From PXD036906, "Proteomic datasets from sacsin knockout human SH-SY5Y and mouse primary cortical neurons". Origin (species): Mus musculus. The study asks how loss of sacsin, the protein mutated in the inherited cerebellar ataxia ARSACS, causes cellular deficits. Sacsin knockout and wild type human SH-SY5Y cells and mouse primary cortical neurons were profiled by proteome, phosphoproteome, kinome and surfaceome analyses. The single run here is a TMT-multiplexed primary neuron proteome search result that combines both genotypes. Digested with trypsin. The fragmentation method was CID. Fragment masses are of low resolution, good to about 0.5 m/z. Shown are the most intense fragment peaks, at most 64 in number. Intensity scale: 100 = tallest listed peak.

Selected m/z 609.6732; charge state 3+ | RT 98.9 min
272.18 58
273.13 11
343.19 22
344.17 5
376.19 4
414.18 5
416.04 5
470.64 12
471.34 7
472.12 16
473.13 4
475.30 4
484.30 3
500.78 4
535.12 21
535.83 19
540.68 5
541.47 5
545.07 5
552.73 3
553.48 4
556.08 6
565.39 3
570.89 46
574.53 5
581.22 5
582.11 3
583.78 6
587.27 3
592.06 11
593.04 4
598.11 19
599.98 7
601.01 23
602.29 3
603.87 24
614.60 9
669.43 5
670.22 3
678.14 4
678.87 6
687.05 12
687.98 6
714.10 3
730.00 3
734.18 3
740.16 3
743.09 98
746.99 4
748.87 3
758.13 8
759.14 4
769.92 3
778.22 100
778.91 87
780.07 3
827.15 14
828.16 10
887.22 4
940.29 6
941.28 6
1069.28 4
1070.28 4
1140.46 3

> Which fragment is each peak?
272.18 is y2 +PR, 599.98 is y5 +QEA, 687.05 is y6 +S, 758.13 is y7 +A, 887.22 is y8 +E, 500.78 is y9^2 +L, 601.01 is b3 +[+229.1629]-LEE, 714.10 is b4 +L, 940.29 is b6 +LL, 470.64 is b6^2, 535.12 is b7^2 +E, 1140.46 is b8 +A, 570.89 is b8^2, 614.60 is b9^2 +S, 778.22 is b12^2 +QEA, 343.19 is b1 or y3, 472.12 is y4 or b2, 743.09 is b11^2 or y13^2, 827.15 is b5 or b13^2, 603.87 is precursor-18^3, 687.98 is y6 isotope, 759.14 is y7 isotope

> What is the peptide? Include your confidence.
[+229.1629]-LEELLLEASQEAPR [98%]

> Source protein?
Protein phosphatase 1 regulatory subunit 37 (Ppp1r37, Q8BKR5), residues 696 to 709.

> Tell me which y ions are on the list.
y2, y5, y6, y7, y8 and y9.